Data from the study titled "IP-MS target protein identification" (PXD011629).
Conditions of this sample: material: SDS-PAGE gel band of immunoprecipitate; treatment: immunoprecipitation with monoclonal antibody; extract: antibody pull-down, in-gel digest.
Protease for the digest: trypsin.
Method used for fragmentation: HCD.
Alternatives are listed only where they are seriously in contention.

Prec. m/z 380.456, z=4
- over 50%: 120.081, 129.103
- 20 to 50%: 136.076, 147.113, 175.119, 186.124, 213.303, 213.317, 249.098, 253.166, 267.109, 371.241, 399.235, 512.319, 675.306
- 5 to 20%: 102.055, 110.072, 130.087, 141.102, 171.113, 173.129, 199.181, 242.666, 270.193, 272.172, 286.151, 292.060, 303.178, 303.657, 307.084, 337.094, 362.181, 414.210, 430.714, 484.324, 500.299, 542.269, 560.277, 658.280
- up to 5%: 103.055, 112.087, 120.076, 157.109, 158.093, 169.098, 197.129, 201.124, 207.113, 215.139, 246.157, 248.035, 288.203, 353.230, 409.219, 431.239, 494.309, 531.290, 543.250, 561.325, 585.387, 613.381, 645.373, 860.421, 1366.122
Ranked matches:
#1 LRELFGKDEQQR	99%
Modifications: none
Monoisotopic mass: 1517.7950 Da
Source protein: Complex I assembly factor TIMMDC1, mitochondrial (TIMMDC1, Q9NPL8)
Residues: 58-69
Residues the ladder does not order: L1-R2, G6-K7
Fragment annotation: E immonium = 102.055, R-17 immonium = 112.087, F immonium = 120.081, y1-18 = 157.109, y1-17 = 158.093, y1 = 175.119, internal GK = 186.124, b2-17 = 253.166, b2 = 270.193, y2-17 = 286.151, y2 = 303.178, a3 = 371.241, b3 = 399.235, y3-17 = 414.210, y7^2 = 430.714, y3 = 431.239, a4 = 484.324, b4-18 = 494.309, b4 = 512.319, y4-18 = 542.269, y4-17 = 543.250, y4 = 560.277, y5-17 = 658.280, y5 = 675.306, y7 = 860.421